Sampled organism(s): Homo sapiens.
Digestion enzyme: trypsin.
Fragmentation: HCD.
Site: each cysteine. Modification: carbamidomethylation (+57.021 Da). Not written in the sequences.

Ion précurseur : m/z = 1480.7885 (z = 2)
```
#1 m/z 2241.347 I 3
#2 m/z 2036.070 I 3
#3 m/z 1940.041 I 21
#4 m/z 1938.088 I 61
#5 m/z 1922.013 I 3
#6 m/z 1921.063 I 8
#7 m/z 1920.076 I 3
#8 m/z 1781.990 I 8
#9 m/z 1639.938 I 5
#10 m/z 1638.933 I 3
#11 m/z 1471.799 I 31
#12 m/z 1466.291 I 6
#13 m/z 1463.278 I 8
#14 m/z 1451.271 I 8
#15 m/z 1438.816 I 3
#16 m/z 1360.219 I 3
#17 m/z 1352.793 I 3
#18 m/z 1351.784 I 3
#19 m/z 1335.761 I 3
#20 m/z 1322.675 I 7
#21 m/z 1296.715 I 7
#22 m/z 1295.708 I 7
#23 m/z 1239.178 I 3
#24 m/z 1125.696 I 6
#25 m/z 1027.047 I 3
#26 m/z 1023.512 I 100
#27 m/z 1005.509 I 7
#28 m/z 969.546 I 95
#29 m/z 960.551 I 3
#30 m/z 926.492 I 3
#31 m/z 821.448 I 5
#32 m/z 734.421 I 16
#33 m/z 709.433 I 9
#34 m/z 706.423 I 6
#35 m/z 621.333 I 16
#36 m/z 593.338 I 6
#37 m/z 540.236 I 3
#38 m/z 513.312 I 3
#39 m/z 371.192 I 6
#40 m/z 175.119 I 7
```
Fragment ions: b9 = 1023.512, y17 2+ = 969.546, y17 = 1938.088, parent-H2O 2+ = 1471.799, b5 = 621.333, b6 = 734.421, y6 = 709.433, y17-NH3 = 1921.063, b9-H2O = 1005.509, b12 = 1322.675, y1 = 175.119, y23 2+ = 1295.708, b3 = 371.192, y9 = 1125.696, a5 = 593.338, a6 = 706.423, b7 = 821.448, y14 13C = 1639.938, y17-H2O = 1920.076, y14 = 1638.933, y18-NH3 = 2036.070, y12 = 1438.816, y18 2+ = 1027.047, y11 13C = 1352.793, y4 = 513.312, y11 = 1351.784, y17-H2O 2+ = 960.551, y24 2+ = 1360.219, y22 2+ = 1239.178
Peptide: LQELHLSSN(+0.98)GLESLSPEFLRPVPQLR, very likely
Chemical formula: C132H214N36O41
Theoretical neutral mass: 2959.5767 Da
Explained intensity: 85%
Species: Homo sapiens
Stretches of unproven order: L1-Q2, G10-E12, S13-L14, P16-E17, F18-R20, P21-V22, P23-L25